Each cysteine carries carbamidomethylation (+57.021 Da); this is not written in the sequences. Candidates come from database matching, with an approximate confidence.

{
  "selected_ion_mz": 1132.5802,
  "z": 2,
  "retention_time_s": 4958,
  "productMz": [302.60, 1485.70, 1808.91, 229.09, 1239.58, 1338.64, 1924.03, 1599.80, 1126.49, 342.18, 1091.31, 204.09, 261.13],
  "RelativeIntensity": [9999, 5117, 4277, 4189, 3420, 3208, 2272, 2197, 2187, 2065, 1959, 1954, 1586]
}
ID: NNLNPIIFVICNNGYTIER [0.90]
PTMs: only the fixed ones
Elemental formula: C100H158N28O30S
Theoretical neutral mass: 2263.1419 Da
Mass error: +1.7 ppm
Matched intensity: 55%
Backbone bonds with an ion: 7 of 18
Protein: Pyruvate decarboxylase (ASPBRDRAFT_116396, A0A1L9UWP5)
Annotation: b2 (229.09), b3 (342.18), y9 (1126.49), y10 (1239.58), y11 (1338.64), y12 (1485.70), y15 (1808.91)

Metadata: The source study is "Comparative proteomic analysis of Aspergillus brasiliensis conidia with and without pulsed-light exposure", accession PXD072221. Derived from Aspergillus brasiliensis CBS 101740. Experimental condition: strain: CBS 101740; material: conidia; treatment: untreated control; dose: 0 J/cm2. The proteins had been digested by trypsin. Tandem mass spectra were obtained on Q Exactive HF.